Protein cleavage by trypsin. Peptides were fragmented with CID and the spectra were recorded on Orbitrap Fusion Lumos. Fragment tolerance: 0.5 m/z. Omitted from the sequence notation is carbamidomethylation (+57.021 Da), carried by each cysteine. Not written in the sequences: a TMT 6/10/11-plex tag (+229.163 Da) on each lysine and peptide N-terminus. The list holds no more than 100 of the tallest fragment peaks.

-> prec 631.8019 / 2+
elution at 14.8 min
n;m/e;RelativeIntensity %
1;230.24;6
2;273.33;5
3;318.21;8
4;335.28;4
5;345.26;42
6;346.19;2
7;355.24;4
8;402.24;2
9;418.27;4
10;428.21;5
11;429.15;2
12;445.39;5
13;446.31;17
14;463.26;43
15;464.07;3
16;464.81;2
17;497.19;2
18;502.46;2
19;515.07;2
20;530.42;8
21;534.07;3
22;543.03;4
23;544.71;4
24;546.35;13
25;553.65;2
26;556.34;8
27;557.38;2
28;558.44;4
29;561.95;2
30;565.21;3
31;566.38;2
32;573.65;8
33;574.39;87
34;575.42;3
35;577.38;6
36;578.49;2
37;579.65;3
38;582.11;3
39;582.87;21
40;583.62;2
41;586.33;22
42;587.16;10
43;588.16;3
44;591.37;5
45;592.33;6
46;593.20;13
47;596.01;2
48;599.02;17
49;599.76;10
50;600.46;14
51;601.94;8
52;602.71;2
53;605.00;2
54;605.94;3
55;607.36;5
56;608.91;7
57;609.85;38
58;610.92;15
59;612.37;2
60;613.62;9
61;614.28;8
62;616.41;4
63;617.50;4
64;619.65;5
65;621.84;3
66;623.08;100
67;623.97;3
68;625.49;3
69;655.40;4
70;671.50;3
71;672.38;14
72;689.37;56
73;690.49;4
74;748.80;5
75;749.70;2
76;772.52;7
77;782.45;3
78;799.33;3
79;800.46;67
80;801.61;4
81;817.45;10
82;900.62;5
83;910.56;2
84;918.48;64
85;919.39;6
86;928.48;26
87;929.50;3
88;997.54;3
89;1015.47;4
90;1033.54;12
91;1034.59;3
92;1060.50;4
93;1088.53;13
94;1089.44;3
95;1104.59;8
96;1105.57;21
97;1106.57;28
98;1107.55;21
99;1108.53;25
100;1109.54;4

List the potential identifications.
DTQPEQCR, probability 99%

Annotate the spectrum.
318.21: y2-NH3+, 335.28: y2+, 345.26: b1+, 418.27: a2+, 428.21: b2-H2O+, 446.31: b2+, 463.26: y3+, 464.07: y3+ iso1, 546.35: a3+, 556.34: b3-H2O+, 574.39: b3+, 575.42: b3+ iso1, 592.33: y4+, 623.08: parent-H2O++, 671.50: b4+, 672.38: y5-NH3+, 689.37: y5+, 690.49: y5+ iso1, 782.45: b5-H2O+, 800.46: b5+, 801.61: b5+ iso1, 817.45: y6+, 910.56: b6-H2O+, 918.48: y7+, 919.39: y7+ iso1, 928.48: b6+, 929.50: b6+ iso1, 1088.53: b7+, 1089.44: b7+ iso1

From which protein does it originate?
Specifically androgen-regulated gene protein (SARG, Q9BW04), residues 206 to 213.

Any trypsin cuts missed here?
Zero missed sites.

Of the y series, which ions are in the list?
y2, y3, y4, y5, y6 and y7.

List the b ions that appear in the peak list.
b1, b2, b3, b4, b5, b6 and b7.